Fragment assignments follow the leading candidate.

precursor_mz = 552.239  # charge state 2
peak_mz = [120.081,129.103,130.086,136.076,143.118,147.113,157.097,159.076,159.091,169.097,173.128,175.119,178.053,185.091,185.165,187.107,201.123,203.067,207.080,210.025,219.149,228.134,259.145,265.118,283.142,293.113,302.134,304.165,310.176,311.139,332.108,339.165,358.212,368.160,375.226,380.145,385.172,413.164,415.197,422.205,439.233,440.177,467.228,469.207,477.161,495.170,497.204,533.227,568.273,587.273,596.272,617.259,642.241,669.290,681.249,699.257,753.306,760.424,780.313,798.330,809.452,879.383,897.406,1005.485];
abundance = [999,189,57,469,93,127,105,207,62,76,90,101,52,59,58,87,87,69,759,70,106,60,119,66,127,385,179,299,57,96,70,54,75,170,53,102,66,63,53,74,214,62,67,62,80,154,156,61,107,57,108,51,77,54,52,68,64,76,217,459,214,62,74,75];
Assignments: y_2+ +MG = 207.08; b_2+ +VG = 157.10; b_3+ +F = 304.17; b_4+ +Y = 467.23; b_5+ +E = 596.27; b_7+ +SD = 798.33; b_8+ +V = 897.41; b_7-H2O+ = 780.31; b_8-H2O+ = 879.38; a_2+ = 129.10; a_4+ = 439.23; a_5+ = 568.27; internal SD = 203.07; internal YE-CO = 265.12; internal FY-CO = 283.14; internal YE = 293.11; internal SDV = 302.13; internal FY = 311.14; internal ESD = 332.11; internal GFY = 368.16; internal YES = 380.15; internal YESD = 495.17; internal GFYE = 497.20; imm(F) = 120.08; imm(Y) = 136.08
Candidate: VGFYESDVMG
Reliability: near certain
Modified residues: none | Chemical formula: C49H70N10O17S | Calculated monoisotopic mass: 1102.4641 Da | Matched intensity: 65% | Bonds covered: 6 of 9 | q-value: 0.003 | Protein match: Alpha-2-macroglobulin (A2M, P01023) | Location: 705-714 | Taxon: Homo sapiens | Observed mass: 1102.463 Da | Cleavage: one end was not made by the enzyme | Order not shown by the fragments: V1-G2, S6-D7, M9-G10

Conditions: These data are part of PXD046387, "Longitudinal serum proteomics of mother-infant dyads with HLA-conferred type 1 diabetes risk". The sample was sourced from Homo sapiens. Serum diluted in 8 M urea, reduced (DTT), alkylated (IAA), trypsin digested, SepPak desalted; 500 ng on EASY-nLC 1200 with 40 cm C18 column, Q Exactive HF, data-dependent top-15 HCD. Experimental condition: material: serum; clinical group: HLA-conferred type 1 diabetes risk; time: time of delivery. Digestion of the proteins employed trypsin. Instrument and fragmentation method: Q Exactive HF, HCD.